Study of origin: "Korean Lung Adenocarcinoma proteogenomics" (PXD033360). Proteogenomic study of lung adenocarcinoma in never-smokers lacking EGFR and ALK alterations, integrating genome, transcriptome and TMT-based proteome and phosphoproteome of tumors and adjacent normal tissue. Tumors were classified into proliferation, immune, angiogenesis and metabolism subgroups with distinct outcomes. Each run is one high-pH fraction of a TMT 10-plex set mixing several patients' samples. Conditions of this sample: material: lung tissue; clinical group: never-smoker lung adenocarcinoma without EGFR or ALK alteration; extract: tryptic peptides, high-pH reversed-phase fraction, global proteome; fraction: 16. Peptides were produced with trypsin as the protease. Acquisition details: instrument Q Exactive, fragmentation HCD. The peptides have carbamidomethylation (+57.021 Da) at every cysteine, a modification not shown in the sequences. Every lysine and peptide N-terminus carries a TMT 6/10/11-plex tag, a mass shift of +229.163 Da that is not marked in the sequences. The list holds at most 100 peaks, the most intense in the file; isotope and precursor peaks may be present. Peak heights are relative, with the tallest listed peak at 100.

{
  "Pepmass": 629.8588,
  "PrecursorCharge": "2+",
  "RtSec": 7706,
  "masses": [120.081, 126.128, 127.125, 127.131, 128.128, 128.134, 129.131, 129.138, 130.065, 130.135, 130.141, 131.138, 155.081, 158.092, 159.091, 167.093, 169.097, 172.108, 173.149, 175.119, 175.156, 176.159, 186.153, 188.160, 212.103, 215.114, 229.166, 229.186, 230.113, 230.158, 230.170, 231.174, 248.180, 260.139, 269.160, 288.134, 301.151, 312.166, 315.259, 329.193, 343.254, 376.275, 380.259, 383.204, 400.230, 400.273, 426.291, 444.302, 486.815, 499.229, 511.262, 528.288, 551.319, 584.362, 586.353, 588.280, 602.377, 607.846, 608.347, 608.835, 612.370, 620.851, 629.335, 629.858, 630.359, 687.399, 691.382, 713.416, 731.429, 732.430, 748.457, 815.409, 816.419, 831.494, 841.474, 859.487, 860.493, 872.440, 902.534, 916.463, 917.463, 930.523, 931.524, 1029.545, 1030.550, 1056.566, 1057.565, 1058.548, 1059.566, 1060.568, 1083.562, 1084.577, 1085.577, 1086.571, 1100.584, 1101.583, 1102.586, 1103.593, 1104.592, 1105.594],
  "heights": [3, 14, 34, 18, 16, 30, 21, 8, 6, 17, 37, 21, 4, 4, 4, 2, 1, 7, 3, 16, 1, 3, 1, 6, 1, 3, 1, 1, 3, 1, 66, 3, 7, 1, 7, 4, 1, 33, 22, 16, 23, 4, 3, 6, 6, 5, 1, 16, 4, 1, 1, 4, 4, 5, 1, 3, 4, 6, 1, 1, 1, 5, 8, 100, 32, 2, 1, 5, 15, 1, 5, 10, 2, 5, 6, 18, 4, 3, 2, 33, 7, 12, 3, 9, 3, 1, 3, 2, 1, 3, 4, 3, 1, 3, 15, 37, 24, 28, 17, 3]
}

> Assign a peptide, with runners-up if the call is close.
ITWTQAPGR
Match confidence: 99%

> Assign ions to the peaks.
126.128 = reporter ion | 127.125 = reporter ion | 127.131 = reporter ion | 128.128 = reporter ion | 128.134 = reporter ion | 129.131 = reporter ion | 129.138 = reporter ion | 130.135 = reporter ion | 130.141 = reporter ion | 131.138 = reporter ion | 155.081 = int. PG | 158.092 = y1-NH3 | 159.091 = immonium W | 169.097 = int. AP | 175.119 = y1 | 212.103 = int. TQ-H2O | 215.114 = y2-NH3 | 230.113 = int. TQ | 230.170 = whole tag | 231.174 = whole tag iso1 | 260.139 = int. TW-CO | 288.134 = int. TW | 301.151 = int. TQA | 312.166 = y3-NH3 | 315.259 = a1 | 329.193 = y3 | 343.254 = b1 | 383.204 = y4-NH3 | 400.230 = y4 | 426.291 = b2-H2O | 444.302 = b2 | 511.262 = y5-NH3 | 528.288 = y5 | 612.370 = b3-H2O | 620.851 = prec-H2O²⁺ | 629.858 = prec²⁺ | 630.359 = prec²⁺ iso1 | 713.416 = b4-H2O | 731.429 = b4 | 732.430 = b4 iso1 | 815.409 = y7 | 816.419 = y7 iso1 | 831.494 = a5 | 841.474 = b5-H2O | 859.487 = b5 | 860.493 = b5 iso1 | 902.534 = a6 | 916.463 = y8 | 917.463 = y8 iso1 | 930.523 = b6 | 931.524 = b6 iso1